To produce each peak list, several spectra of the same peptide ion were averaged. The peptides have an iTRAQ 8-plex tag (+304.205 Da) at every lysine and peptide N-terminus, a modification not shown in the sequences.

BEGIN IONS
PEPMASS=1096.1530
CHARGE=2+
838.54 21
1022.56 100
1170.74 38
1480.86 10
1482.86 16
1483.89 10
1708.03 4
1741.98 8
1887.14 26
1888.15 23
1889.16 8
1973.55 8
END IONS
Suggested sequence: YQIEALPTFILFK (highly likely, 90%)
Chemical formula: C93[13C]14H167N21[15N]2O25; Theoretical neutral mass: 2190.2914 Da; Bonds covered: 4 of 12; Protein's organism: Arabidopsis thaliana
Assigned peaks:
838.54,b4
1022.56,b6
1480.86,b10
1482.86,y10
1483.89,y10 13C

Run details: The origin of the sample is Arabidopsis thaliana. Dissociation method: CID. Fragment m/z values are accurate only to about 0.5.